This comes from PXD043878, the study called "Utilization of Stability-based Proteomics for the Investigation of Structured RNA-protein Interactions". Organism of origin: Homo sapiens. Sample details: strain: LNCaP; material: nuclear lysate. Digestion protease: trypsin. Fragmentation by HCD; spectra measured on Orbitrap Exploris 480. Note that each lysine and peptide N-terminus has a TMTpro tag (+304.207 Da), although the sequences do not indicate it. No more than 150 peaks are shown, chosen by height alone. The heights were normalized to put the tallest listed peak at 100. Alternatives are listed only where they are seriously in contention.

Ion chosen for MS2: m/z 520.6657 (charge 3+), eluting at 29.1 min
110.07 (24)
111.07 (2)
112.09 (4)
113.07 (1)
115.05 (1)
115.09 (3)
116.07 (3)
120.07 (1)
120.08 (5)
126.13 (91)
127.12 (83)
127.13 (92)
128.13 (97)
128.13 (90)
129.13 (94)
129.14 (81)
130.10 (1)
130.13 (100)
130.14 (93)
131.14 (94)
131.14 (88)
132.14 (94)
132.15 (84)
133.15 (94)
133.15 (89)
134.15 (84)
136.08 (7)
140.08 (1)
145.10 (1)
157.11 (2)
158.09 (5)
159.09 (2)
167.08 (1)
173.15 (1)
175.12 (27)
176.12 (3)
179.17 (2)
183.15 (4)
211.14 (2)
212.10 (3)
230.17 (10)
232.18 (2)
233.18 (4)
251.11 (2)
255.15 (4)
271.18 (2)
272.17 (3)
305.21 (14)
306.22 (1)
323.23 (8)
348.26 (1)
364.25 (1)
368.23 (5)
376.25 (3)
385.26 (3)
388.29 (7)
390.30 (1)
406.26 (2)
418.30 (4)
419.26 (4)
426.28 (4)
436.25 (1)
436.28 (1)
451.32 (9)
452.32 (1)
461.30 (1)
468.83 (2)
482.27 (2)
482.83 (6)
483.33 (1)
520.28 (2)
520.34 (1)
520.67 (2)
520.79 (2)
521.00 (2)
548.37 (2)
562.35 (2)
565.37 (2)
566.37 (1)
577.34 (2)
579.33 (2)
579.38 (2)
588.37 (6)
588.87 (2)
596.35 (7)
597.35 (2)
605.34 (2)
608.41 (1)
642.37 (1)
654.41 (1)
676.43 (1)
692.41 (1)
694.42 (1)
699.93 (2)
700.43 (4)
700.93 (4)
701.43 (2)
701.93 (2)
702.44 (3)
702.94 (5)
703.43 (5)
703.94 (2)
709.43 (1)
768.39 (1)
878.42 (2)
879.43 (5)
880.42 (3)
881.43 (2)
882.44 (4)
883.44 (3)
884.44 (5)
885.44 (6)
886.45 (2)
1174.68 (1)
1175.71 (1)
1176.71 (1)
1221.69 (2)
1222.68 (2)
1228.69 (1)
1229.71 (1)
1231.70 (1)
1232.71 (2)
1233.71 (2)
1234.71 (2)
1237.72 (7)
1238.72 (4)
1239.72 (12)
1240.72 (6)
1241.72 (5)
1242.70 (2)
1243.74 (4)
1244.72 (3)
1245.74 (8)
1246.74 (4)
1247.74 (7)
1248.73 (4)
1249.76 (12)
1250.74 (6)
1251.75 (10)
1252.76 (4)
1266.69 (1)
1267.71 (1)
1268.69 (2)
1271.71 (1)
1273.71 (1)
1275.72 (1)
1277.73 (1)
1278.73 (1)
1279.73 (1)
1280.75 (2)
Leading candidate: GGKIPNPIR
Reliability: 99%
Modified residues: only the fixed ones
Elemental formula: C58[13C]14H124N16[15N]4O17
Theoretical neutral mass: 1558.9804 Da
Explained intensity: 82%
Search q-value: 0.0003
Protein: Probable ATP-dependent RNA helicase DDX23 (DDX23, Q9BUQ8)
Protein positions: 383-391
Species: Homo sapiens
Measured neutral mass: 1558.975 Da
Annotated peaks: {"112.09": "immonium R-NH3", "126.13": "reporter", "127.12": "reporter", "127.13": "reporter", "128.13": "reporter", "128.13": "reporter", "129.13": "reporter", "129.14": "reporter", "130.13": "reporter", "130.14": "reporter", "131.14": "reporter", "131.14": "reporter", "132.14": "reporter", "132.15": "reporter", "133.15": "reporter", "133.15": "reporter", "134.15": "reporter", "157.11": "y1-H2O", "158.09": "y1-NH3", "175.12": "y1", "176.12": "y1 13C", "271.18": "y2-NH3", "305.21": "whole tag", "306.22": "whole tag 13C", "368.23": "y3-NH3", "385.26": "y3", "419.26": "b2", "426.28": "b3(2+)", "482.27": "y4-NH3", "482.83": "b4(2+)", "483.33": "b4(2+) 13C", "520.67": "p(3+)", "521.00": "p(3+) 13C", "579.33": "y5-NH3", "588.37": "b6(2+)", "588.87": "b6(2+) 13C", "596.35": "y5", "597.35": "y5 13C", "692.41": "y6-NH3", "709.43": "y6"}